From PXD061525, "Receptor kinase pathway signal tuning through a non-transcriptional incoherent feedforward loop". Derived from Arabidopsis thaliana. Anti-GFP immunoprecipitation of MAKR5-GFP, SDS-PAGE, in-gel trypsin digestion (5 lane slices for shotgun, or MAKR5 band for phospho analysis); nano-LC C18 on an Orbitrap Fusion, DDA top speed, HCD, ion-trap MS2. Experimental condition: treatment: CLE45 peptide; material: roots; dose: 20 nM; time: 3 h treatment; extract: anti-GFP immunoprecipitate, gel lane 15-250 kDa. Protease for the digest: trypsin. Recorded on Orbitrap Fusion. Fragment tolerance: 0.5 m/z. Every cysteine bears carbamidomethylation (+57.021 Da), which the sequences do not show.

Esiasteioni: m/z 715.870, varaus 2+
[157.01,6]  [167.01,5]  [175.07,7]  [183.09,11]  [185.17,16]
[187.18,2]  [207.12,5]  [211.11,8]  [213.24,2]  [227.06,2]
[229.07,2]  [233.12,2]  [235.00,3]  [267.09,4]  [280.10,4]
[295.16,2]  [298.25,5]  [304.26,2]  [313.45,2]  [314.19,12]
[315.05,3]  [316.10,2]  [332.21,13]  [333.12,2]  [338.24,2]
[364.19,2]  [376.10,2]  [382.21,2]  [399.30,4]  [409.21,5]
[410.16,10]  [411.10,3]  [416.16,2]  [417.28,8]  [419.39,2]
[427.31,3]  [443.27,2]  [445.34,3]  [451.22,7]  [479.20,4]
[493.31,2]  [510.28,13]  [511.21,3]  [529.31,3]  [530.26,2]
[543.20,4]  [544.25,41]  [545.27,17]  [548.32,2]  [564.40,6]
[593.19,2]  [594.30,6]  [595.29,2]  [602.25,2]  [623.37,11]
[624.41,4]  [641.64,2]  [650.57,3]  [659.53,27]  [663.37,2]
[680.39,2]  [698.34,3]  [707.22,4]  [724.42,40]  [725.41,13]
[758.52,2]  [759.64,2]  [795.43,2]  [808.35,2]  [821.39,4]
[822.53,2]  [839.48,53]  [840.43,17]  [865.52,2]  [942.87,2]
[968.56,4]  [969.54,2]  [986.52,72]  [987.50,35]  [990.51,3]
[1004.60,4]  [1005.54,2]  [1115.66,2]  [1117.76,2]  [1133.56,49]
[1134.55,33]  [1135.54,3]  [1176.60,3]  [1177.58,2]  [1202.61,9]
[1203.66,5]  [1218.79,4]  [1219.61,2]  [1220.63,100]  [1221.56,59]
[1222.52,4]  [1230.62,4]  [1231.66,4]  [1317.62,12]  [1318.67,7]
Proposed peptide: LPSFFDTLTAYR (confident)
Elemental formula: C68H99N15O19; Intensity explained: 70%; Bonds covered: 11 of 11; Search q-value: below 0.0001; Order not fixed by the main ion series: none
Peak assignments: 175.07 (y1); 338.24 (y2); 409.21 (y3); 510.28 (y4); 623.37 (y5); 724.42 (y6); 839.48 (y7); 986.52 (y8); 1133.56 (y9); 1220.63 (y10); 1317.62 (y11); 659.53 (y11^2); 211.11 (b2); 298.25 (b3); 445.34 (b4); 808.35 (b7); 493.31 (y4-NH3); 821.39 (y7-H2O); 968.56 (y8-H2O); 1115.66 (y9-H2O); 1202.61 (y10-H2O); 280.10 (b3-H2O); 427.31 (b4-H2O); 1004.60 (b9-H2O); 183.09 (a2); 417.28 (a4); 564.40 (a5); 511.21 (y4+i); 624.41 (y5+i); 725.41 (y6+i); 822.53 (y7-H2O+i); 840.43 (y7+i); 987.50 (y8+i); 1005.54 (b9-H2O+i); 1134.55 (y9+i); 1221.56 (y10+i); 1318.67 (y11+i)